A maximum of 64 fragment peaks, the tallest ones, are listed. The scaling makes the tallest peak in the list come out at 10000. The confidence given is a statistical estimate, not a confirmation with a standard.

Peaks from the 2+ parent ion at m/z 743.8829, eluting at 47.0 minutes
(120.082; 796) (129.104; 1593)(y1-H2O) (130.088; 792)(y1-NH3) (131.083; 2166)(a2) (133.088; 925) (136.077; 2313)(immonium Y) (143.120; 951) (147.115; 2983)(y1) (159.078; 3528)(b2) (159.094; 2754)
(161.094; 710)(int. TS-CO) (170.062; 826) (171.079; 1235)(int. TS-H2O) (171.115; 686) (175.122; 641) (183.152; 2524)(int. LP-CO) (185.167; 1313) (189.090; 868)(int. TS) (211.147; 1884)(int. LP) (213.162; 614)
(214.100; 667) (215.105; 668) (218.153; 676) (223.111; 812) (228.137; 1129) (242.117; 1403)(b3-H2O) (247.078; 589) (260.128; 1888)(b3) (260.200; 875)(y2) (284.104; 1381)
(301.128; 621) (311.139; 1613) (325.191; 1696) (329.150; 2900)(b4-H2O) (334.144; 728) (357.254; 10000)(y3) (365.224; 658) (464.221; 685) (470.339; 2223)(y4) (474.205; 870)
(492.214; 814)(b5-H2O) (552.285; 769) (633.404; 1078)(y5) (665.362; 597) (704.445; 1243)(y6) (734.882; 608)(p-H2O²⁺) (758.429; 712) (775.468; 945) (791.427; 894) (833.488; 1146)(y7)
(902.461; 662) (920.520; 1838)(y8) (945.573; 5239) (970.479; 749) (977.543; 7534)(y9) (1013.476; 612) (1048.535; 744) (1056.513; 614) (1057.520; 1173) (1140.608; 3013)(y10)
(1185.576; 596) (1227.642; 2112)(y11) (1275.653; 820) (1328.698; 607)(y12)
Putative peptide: SATSYGSEAYLPLK [99%]
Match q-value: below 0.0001
Neutral mass: 1485.751 Da

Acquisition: Sample details: material: bacterial cells; medium: meat simulation medium; time: exponential growth phase. The protease used was trypsin. The instrument in this experiment was Q Exactive HF-X; ions were fragmented by HCD.